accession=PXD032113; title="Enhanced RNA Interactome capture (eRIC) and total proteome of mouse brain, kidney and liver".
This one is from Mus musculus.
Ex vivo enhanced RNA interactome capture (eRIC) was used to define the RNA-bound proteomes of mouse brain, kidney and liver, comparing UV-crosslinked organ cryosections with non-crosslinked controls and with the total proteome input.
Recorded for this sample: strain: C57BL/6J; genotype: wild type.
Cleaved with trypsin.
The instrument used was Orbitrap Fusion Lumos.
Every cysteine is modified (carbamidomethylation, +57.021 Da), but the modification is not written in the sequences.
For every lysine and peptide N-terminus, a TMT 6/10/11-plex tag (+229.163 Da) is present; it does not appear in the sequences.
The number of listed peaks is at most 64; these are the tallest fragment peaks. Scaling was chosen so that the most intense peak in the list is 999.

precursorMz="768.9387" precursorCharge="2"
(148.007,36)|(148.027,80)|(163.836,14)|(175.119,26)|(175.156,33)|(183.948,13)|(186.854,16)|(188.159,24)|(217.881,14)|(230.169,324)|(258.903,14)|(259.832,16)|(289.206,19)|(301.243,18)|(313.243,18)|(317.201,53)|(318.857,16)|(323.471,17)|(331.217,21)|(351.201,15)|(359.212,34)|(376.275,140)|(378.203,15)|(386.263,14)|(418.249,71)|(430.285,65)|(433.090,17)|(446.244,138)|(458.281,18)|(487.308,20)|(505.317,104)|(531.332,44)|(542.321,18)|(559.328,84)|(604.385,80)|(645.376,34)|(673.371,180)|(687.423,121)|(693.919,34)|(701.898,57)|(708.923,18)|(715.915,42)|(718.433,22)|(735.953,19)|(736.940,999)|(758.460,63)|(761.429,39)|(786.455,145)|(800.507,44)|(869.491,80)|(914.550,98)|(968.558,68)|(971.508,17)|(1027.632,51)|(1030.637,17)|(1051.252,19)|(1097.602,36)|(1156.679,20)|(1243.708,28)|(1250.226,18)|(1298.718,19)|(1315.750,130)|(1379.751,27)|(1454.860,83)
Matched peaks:
736.940  parent-CH4SO++
230.169  whole tag
673.371  b4
786.455  b5
376.275  y1
446.244  b2
687.423  y4-CH4SO
505.317  y2
914.550  y6-CH4SO
559.328  b3
869.491  b6-CH4SO
604.385  y3
418.249  a2
968.558  b7-CH4SO
758.460  a5
317.201  b1
1027.632  y7-CH4SO
800.507  y5-CH4SO
531.332  a3
1097.602  b8-CH4SO
645.376  a4
487.308  y2-H2O
1156.679  y8-CH4SO
289.206  a1
Interpretation: SELNLM(ox)VEK
Estimated confidence: near certain, 99%
Lower-ranked matches: none found
Modifications: oxidation on M6
Chemical formula: C61[13C]8H119N13[15N]2O21S
Error: -0.4 ppm
Matched intensity: 72%
Cleavages seen: 8 of 8
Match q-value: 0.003
Protein: Microtubule-actin cross-linking factor 1, isoforms 1/2/3/4 (Macf1, Q9QXZ0)
Position in protein: 1133-1141
Precursor neutral mass: 1535.863 Da
Residues whose order the peaks leave open: none